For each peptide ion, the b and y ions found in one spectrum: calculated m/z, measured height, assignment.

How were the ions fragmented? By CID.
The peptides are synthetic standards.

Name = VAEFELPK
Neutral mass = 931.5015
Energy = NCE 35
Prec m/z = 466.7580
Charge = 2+
m/z	rel. int.	assignment
147.113	0.010	y_1
171.113	0.300	b_2
244.166	0.160	y_2
300.155	0.120	b_3
357.250	0.070	y_3
381.705	0.040	y_6^2+
417.224	0.030	y_7^2+
447.224	0.040	b_4
486.292	0.060	y_4
576.266	0.040	b_5
633.361	0.280	y_5
689.350	0.080	b_6
762.403	1.000	y_6
786.403	0.020	b_7
833.440	0.200	y_7

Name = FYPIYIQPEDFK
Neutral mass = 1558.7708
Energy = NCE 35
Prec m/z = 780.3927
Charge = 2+
m/z	rel. int.	assignment
294.181	0.020	y_2
311.139	0.030	b_2
408.192	0.010	b_3
521.276	0.030	b_4
625.327	1.000	y_10^2+
635.304	0.100	y_5
684.339	0.050	b_5
706.858	0.010	y_11^2+
763.362	0.090	y_6
797.423	0.060	b_6
876.446	0.070	y_7
925.482	0.070	b_7
1039.510	0.100	y_8
1152.594	0.020	y_9
1249.646	0.130	y_10
1266.604	0.020	b_10

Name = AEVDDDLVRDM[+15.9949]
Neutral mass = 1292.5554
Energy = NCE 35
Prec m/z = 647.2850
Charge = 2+
m/z	rel. int.	assignment
201.087	0.080	b_2
281.080	0.120	y_2
300.155	0.060	b_3
415.182	0.090	b_4
437.181	1.000	y_3
530.209	0.090	b_5
536.250	0.360	y_4
547.245	0.330	y_9^2+
564.762	0.030	b_10^2+
611.766	0.040	y_10^2+
758.320	0.210	b_7
764.361	0.140	y_6
857.389	0.450	b_8
879.388	0.160	y_7
994.415	0.330	y_8
1013.490	0.270	b_9
1093.483	0.220	y_9
1128.517	0.070	b_10

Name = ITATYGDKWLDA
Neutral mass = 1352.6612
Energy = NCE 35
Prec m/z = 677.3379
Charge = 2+
m/z	rel. int.	assignment
205.082	0.070	y_2
215.139	0.030	b_2
318.166	0.040	y_3
387.224	0.040	b_4
504.245	0.070	y_4
518.759	0.060	b_9^2+
550.287	0.060	b_5
570.272	0.050	y_10^2+
575.301	0.160	b_10^2+
607.309	0.010	b_6
620.796	0.030	y_11^2+
632.340	1.000	y_5
722.336	0.030	b_7
747.367	0.040	y_6
804.389	0.290	y_7
850.430	0.060	b_8
967.452	0.130	y_8
1036.510	0.180	b_9
1068.500	0.070	y_9
1139.537	0.110	y_10
1149.594	0.410	b_10

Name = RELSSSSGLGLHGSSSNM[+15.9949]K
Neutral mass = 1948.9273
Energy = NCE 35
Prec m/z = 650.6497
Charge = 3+
m/z	rel. int.	assignment
294.148	0.087	y_2
432.187	0.391	y_8^2+
486.267	0.087	b_4
487.749	0.043	b_10^2+
488.729	0.043	y_9^2+
495.223	0.043	y_4
517.240	0.130	y_10^2+
544.291	0.043	b_11^2+
573.299	0.130	b_5
582.255	0.087	y_5
602.293	0.130	y_12^2+
612.820	0.739	b_12^2+
641.331	1.000	b_13^2+
660.331	0.087	b_6
669.287	0.130	y_6
684.847	0.174	b_14^2+
726.309	0.565	y_7
728.363	0.130	b_15^2+
747.363	0.087	b_7
771.879	0.043	b_16^2+
776.357	0.087	y_16^2+
804.385	0.174	b_8
828.900	0.391	b_17^2+
832.899	0.087	y_17^2+
863.368	0.217	y_8
897.420	0.087	y_18^2+
902.418	0.217	b_18^2+
917.469	0.174	b_9
974.490	0.261	b_10
976.452	0.043	y_9
1087.574	0.391	b_11

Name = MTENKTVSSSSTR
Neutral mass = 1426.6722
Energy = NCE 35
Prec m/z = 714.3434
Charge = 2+
m/z	rel. int.	assignment
233.095	0.030	b_2
363.199	0.030	y_3
446.216	0.010	b_8^2+
450.231	0.060	y_4
476.181	0.030	b_4
476.757	0.020	y_9^2+
533.778	0.090	y_10^2+
537.263	0.180	y_5
598.299	0.120	y_11^2+
604.276	0.130	b_5
624.295	0.570	y_6
627.288	0.020	b_12^2+
648.823	0.060	y_12^2+
705.324	1.000	b_6
723.363	0.340	y_7
804.392	0.150	b_7
824.411	0.990	y_8
891.424	0.020	b_8
952.506	0.130	y_9
978.456	0.030	b_9
1065.488	0.030	b_10
1066.549	0.150	y_10
1152.520	0.020	b_11
1195.591	0.020	y_11